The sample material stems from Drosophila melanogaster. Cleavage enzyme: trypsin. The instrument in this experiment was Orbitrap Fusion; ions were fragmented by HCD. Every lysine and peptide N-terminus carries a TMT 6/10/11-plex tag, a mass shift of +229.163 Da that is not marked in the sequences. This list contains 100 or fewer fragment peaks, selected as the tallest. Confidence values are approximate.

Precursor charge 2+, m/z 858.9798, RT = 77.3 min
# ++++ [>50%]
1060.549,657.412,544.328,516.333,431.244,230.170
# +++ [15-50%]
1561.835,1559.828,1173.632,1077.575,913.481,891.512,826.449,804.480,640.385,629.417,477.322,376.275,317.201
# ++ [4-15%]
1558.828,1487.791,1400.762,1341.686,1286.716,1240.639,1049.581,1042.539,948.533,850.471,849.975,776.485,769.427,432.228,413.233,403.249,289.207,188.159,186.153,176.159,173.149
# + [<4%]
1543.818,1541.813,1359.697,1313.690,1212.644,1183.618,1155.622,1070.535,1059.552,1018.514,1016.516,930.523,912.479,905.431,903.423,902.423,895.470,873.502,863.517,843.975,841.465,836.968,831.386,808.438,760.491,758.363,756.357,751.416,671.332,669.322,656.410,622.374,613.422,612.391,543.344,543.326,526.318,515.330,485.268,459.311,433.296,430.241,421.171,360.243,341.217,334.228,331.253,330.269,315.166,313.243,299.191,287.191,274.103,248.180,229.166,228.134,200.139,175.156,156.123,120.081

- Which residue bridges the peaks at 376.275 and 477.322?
  It works out to 101.047, which fits threonine (T) (residue mass 101.048).

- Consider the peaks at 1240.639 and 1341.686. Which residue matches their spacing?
  That is a gap of 101.047, so it matches threonine (T) (residue mass 101.048).

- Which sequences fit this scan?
  SNLIFSGEYTK (0.99)

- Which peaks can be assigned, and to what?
  120.081 -> imm. F; 200.139 -> internal NL-CO; 228.134 -> internal NL; 230.170 -> intact tag; 274.103 -> internal SGE; 289.207 -> a1; 317.201 -> b1; 341.217 -> internal NLI; 376.275 -> y1; 403.249 -> a2; 413.233 -> b2-H2O; 421.171 -> internal FSGE; 431.244 -> b2; 459.311 -> y2-H2O; 477.322 -> y2; 516.333 -> a3; 526.318 -> b3-H2O; 544.328 -> b3; 622.374 -> y3-H2O; 629.417 -> a4; 640.385 -> y3; 657.412 -> b4; 751.416 -> y4-H2O; 769.427 -> y4; 776.485 -> a5; 804.480 -> b5; 808.438 -> y5-H2O; 826.449 -> y5; 849.975 -> p-H2O²⁺; 850.471 -> p-NH3²⁺; 863.517 -> a6; 873.502 -> b6-H2O; 891.512 -> b6; 895.470 -> y6-H2O; 913.481 -> y6; 930.523 -> b7-H2O; 948.533 -> b7; 1042.539 -> y7-H2O; 1049.581 -> a8; 1060.549 -> y7; 1077.575 -> b8; 1155.622 -> y8-H2O; 1173.632 -> y8; 1212.644 -> a9; 1240.639 -> b9; 1286.716 -> y9; 1313.690 -> a10; 1341.686 -> b10; 1400.762 -> y10

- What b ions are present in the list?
  b1, b2, b3, b4, b5, b6, b7, b8, b9 and b10.

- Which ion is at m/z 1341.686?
  The annotation at m/z 1341.686 is b10, which stands for the first 10 residues (SNLIFSGEYT), charge 1+.

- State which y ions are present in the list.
  y1, y2, y3, y4, y5, y6, y7, y8, y9 and y10.